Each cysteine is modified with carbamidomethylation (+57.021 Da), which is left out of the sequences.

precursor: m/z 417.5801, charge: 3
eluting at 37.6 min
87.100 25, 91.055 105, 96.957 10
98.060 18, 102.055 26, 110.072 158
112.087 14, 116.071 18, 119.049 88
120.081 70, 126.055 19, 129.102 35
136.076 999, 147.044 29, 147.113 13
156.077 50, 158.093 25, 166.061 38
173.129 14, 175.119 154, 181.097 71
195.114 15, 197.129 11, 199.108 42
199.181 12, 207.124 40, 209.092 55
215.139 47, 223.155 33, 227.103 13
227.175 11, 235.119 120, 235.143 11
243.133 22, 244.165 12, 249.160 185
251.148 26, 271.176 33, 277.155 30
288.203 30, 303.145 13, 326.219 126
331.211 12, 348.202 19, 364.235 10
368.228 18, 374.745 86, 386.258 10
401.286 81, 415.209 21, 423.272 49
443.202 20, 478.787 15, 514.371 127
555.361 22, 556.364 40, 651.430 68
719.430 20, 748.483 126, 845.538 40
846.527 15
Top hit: YLEPPHIILR, 50% or YIEPPHIILR, 50%
Precursor neutral mass: 1249.718 Da
Peaks accounted for (top candidate):
102.055 imm(E)
110.072 imm(H)
112.087 imm(R-NH3)
136.076 imm(Y)
158.093 y1-NH3
175.119 y1
195.114 internal PP
199.108 internal EP-CO
199.181 internal II-CO
207.124 internal PH-CO
209.092 internal EP-H2O
215.139 internal LE-CO
223.155 internal HI-CO
227.103 internal EP
227.175 internal II
235.119 internal PH
243.133 internal LE
249.160 a2
251.148 internal HI
271.176 y2-NH3
277.155 b2
288.203 y2
326.219 y5 2+
348.202 internal PHI
364.235 internal HII
374.745 y6 2+
401.286 y3
423.272 y7 2+
478.787 y8-H2O 2+
514.371 y4
651.430 y5
748.483 y6
845.538 y7

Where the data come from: Digestion: trypsin. Precursor fragmentation: HCD.